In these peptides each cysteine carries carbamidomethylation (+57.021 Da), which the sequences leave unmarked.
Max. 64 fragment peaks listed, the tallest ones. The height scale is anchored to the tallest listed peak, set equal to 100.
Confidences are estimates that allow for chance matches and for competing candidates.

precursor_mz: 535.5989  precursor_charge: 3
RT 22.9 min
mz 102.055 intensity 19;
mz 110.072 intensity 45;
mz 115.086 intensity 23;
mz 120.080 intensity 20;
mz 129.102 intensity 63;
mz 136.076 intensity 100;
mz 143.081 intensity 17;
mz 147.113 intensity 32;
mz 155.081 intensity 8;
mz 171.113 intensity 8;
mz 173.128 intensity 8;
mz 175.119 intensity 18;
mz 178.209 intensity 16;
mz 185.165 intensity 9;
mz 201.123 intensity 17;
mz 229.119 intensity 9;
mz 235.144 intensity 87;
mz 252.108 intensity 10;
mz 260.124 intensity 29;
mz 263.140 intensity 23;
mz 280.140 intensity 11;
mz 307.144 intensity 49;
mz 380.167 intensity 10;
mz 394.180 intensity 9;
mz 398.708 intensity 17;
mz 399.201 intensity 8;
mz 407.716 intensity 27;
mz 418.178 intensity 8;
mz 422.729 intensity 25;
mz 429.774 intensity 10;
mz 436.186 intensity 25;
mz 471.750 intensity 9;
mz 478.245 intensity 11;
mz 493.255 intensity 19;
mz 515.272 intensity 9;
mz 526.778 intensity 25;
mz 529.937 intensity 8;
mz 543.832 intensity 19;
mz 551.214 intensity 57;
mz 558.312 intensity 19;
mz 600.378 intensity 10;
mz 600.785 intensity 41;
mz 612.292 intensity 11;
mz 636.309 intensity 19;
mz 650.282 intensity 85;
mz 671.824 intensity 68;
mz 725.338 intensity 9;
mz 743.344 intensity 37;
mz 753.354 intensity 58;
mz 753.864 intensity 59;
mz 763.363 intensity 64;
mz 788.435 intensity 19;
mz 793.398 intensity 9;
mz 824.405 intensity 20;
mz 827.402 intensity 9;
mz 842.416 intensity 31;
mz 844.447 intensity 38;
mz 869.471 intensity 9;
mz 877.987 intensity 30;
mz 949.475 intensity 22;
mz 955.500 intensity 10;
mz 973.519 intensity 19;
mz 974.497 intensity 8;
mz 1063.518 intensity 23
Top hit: VYAAHNSVIVDECK
Conf.: secure, 99%
Formula: C69H109N19O23S
Calculated mass: 1603.7664 Da
Precursor mass error: +5.2 ppm
Intensity explained: 68%
Backbone bonds with an ion: 13 of 13
Termini: one end was not made by the enzyme
Peaks accounted for: {"Imm-Y": 136.076, "a2": 235.144, "y5": 650.282, "y12(2+)": 671.824, "y6": 763.363, "y1-H2O": 129.102, "y13(2+) isotope": 753.864, "y13(2+)": 753.354, "y4": 551.214, "y2": 307.144, "Imm-H": 110.072, "y10(2+)": 600.785, "b7": 743.344, "y1": 147.113, "b8": 842.416, "y3": 436.186, "b2": 263.140, "AA-CO internal": 115.086, "y9": 1063.518, "y8": 949.475, "b8-H2O": 824.405, "y11(2+)": 636.309, "Imm-E": 102.055, "AA internal": 143.081, "AAH internal": 280.140, "HN internal": 252.108, "b9": 955.500, "AAHN internal": 394.180, "b7-H2O": 725.338, "y3-H2O": 418.178}

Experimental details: Sample conditions: run type: standard; material: synthetic tryptic peptide pool. MS/MS on Orbitrap Fusion ETD, fragmentation by HCD. These are synthetic peptides, not a digest.